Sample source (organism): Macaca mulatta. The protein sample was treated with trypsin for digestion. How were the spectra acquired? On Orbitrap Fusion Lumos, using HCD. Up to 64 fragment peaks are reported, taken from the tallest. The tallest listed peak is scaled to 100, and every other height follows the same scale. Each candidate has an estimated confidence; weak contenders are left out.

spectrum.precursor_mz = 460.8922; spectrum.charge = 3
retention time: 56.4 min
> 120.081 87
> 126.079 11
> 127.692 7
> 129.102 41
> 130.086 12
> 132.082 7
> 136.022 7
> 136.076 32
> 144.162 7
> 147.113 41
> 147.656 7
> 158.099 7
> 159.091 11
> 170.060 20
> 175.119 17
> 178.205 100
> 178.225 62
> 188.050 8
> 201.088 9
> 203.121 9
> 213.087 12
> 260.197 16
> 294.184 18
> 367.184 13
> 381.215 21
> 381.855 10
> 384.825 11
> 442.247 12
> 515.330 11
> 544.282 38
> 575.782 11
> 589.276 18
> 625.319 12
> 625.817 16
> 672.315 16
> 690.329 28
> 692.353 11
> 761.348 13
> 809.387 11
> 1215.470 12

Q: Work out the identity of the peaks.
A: 147.11 [y1 +K], 294.18 [y2 +F], 381.22 [y3 +S], 544.28 [y4 +Y], 575.78 [y9 2+], 625.32 [y10 2+ +V], 589.28 [b5], 690.33 [b6 +T], 129.10 [y1-H2O], 130.09 [y1-NH3], 672.32 [b6-H2O], 203.12 [a2], 120.08 [immonium F], 136.08 [immonium Y], 625.82 [y10 2+ 13C]

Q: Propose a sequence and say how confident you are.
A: MVRSDTFYSFK
Confidence in the match: 99%